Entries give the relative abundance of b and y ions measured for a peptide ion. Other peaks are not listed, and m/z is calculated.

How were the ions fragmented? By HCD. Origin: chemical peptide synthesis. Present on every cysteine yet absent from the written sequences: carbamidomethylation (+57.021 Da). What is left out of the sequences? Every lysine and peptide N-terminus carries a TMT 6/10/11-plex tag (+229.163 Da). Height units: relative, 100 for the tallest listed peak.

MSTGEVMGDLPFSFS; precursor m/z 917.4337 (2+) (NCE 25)
253.118 9 y2
340.150 8 y3
361.211 3 b1
448.243 3 b2
584.271 89 y5
697.356 11 y6
735.354 11 b5
834.423 29 b6
965.463 21 b7
1000.444 4 y9
1137.512 47 b9
1250.596 100 b10
1494.717 6 b12

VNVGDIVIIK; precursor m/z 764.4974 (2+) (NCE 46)
329.239 64 b1
376.276 55 y1
443.282 68 b2
489.360 30 y2
542.350 12 b3
543.360 2 y8^2
599.371 7 b4
600.382 1 y9^2
602.444 16 y3
701.512 6 y4
714.398 100 b5
814.596 3 y5
827.482 24 b6
926.551 15 b7
986.645 2 y7
1039.635 3 b8

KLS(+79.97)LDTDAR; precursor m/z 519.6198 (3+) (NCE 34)
175.119 12 y1
246.156 100 y2
294.218 7 b1^2
350.760 6 b2^2
434.259 1 b3^2
462.231 7 y4
548.314 4 b5^2
577.258 1 y5
656.352 15 b7^2
690.342 3 y6
691.870 1 b8^2

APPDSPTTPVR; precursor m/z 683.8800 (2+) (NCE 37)
175.119 23 y1
301.207 100 b1
335.698 1 y6^2
371.240 10 y3
398.260 7 b2
472.288 4 y4
485.254 11 y9^2
533.780 58 y10^2
573.336 2 y5
610.340 42 b4
670.388 14 y6
697.372 12 b5
757.420 91 y7
872.447 10 y8
895.472 3 b7
969.500 19 y9
996.520 5 b8
1066.553 61 y10
1192.641 3 b10

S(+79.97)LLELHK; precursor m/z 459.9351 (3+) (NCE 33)
257.171 100 y2^2
313.713 32 y3^2
376.276 63 y1
378.234 5 y4^2
397.169 6 b1
434.776 2 y5^2
491.318 1 y6^2
501.765 2 b6^2
510.253 5 b2
513.335 37 y2
623.337 10 b3
626.419 7 y3
752.379 17 b4
755.461 2 y4
865.463 5 b5

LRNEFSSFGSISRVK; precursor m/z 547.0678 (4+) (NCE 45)
211.153 3 y3^3
250.181 15 b2^2
307.203 9 b3^2
343.254 20 b1
359.742 3 y4^2
371.724 22 b4^2
376.276 100 y1
416.284 2 y5^2
445.258 7 b5^2
459.800 2 y6^2
475.344 37 y2
488.311 18 y7^2
488.774 6 b6^2
499.355 3 b2
532.290 27 b7^2
561.845 11 y8^2
570.976 2 b13^3
605.361 15 y9^2
605.825 12 b8^2
613.398 2 b3
634.335 30 b9^2
648.877 23 y10^2
677.851 16 b10^2
718.477 2 y4
722.411 6 y11^2
734.393 2 b11^2
742.441 13 b4
777.909 3 b12^2
786.933 4 y12^2
889.509 3 b5
975.615 4 y7
1063.573 4 b7
1267.663 2 b9

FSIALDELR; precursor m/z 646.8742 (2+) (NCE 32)
175.119 41 y1
288.203 100 y2
377.239 24 b1
417.246 70 y3
464.271 14 b2
532.273 3 y4
577.355 18 b3
645.357 4 y5
648.392 27 b4
716.394 11 y6
761.476 17 b5
829.478 7 y7
876.503 69 b6
916.510 23 y8
1005.545 59 b7
1118.630 11 b8

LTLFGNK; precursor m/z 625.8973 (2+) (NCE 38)
343.254 97 b1
376.276 47 y1
444.302 94 b2
490.319 28 y2
547.340 100 y3
557.386 72 b3
694.409 93 y4
704.454 42 b4
761.476 18 b5
807.493 46 y5
875.519 16 b6
908.540 85 y6

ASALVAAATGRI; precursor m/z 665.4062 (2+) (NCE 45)
132.102 3 y1
288.203 6 y2
301.207 49 b1
345.224 8 y3
388.239 52 b2
446.272 5 y4
459.276 73 b3
515.306 2 y11^2
517.309 6 y5
572.361 100 b4
588.346 7 y6
599.859 5 b11^2
659.383 10 y7
671.429 57 b5
742.466 36 b6
758.452 12 y8
813.503 16 b7
871.536 4 y9
884.540 5 b8
942.573 4 y10
985.588 2 b9
1029.605 8 y11

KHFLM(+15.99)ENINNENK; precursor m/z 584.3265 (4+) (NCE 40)
291.190 6 b3^3
294.218 6 b1^2
328.885 7 b4^3
362.747 55 b2^2
376.276 68 y1
377.896 24 b5^3
420.911 11 b6^3
436.281 100 b3^2
458.925 10 b7^3
490.319 88 y2
492.823 98 b4^2
566.341 37 b5^2
587.428 13 b1
619.361 26 y3
630.862 31 b6^2
687.884 68 b7^2
724.487 6 b2
733.404 28 y4
744.426 9 b8^2
801.447 6 b9^2
847.447 15 y5
871.555 3 b3

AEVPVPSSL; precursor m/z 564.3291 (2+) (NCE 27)
132.102 1 y1
219.134 8 y2
306.166 3 y3
403.219 61 y4
430.250 2 b2
529.318 15 b3
599.340 1 y6
626.371 4 b4
725.440 100 b5
909.524 5 b7

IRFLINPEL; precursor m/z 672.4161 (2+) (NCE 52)
132.102 23 y1
343.254 100 b1
358.197 16 y3
380.258 37 b4^2
436.800 12 b5^2
493.821 14 b6^2
499.355 67 b2
542.347 2 b7^2
646.424 37 b3
759.508 30 b4
872.592 12 b5
986.635 19 b6

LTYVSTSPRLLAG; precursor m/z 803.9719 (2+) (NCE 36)
147.076 4 y2
260.160 2 y3
343.254 100 b1
373.245 1 y4
444.302 56 b2
529.346 1 y5
607.365 51 b3
617.853 34 b9^2
626.398 27 y6
674.395 7 b10^2
706.434 40 b4
713.430 14 y7
730.937 10 b11^2
766.456 8 b12^2
793.466 21 b5
814.478 12 y8
894.513 15 b6
901.510 42 y9
981.545 31 b7
1000.579 26 y10
1078.598 1 b8
1163.642 26 y11
1234.699 2 b9
1264.690 53 y12

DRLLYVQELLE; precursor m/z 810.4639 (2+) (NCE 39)
148.060 11 y1
261.145 17 y2
345.197 6 b1
445.768 17 b5^2
495.303 17 b6^2
501.298 6 b2
559.332 75 b7^2
614.382 2 b3
623.853 100 b8^2
680.395 17 b9^2
727.466 5 b4
736.937 2 b10^2
890.530 9 b5
989.598 9 b6
1117.657 7 b7
1246.699 15 b8
1275.731 1 y10
1359.783 2 b9